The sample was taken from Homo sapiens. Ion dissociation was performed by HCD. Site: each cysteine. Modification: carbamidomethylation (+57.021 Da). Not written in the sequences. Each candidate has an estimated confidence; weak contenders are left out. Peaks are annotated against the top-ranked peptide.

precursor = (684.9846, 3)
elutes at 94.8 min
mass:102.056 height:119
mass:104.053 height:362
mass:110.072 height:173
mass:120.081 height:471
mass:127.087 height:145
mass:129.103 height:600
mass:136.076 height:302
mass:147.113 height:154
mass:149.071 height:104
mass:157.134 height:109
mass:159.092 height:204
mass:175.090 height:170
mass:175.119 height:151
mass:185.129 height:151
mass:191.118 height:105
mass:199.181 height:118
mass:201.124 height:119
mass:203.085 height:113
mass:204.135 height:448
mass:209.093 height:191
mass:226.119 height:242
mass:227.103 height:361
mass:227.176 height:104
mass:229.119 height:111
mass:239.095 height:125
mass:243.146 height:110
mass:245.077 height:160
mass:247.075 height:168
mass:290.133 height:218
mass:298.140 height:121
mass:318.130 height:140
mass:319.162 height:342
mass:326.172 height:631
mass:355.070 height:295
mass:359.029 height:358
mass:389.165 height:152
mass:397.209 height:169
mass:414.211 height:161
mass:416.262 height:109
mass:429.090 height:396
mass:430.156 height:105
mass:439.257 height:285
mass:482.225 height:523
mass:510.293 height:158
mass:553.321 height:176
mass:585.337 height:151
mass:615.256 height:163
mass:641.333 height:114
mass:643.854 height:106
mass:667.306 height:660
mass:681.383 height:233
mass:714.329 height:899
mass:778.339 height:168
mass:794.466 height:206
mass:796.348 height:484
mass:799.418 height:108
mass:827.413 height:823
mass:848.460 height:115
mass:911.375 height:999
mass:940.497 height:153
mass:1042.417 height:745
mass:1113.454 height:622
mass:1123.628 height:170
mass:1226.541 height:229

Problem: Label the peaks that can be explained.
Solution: 147.113 (y1 +K), 204.135 (y2 +G), 319.162 (y3 +D), 482.225 (y4 +Y), 667.306 (y6 +GQ), 796.348 (y7 +E), 911.375 (y8 +D), 1042.417 (y9 +M), 1113.454 (y10 +A), 1226.541 (y11 +L), 318.130 (b2 +WM), 389.165 (b3 +A), 615.256 (b5 +PE), 714.329 (b6 +V), 827.413 (b7 +I), 940.497 (b8 +L), 129.103 (y1-H2O), 778.339 (y7-H2O), 290.133 (a2), 799.418 (a7), 157.134 (internal-LA-CO), 175.090 (internal-MA-CO), 185.129 (internal-LA), 199.181 (internal-IL-CO), 201.124 (internal-EV-CO), 203.085 (internal-MA), 209.093 (internal-PE-H2O), 227.103 (internal-PE), 227.176 (internal-IL), 229.119 (internal-EV), 245.077 (internal-DE), 247.075 (internal-MD), 298.140 (internal-APE), 326.172 (internal-PEV), 397.209 (internal-APEV), 430.156 (internal-DEGQ), 439.257 (internal-PEVI), 102.056 (Imm-E), 104.053 (Imm-M), 136.076 (Imm-Y), 159.092 (Imm-W)

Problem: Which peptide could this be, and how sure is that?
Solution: WMAPEVILAMDEGQYDGK (very strong, 99%)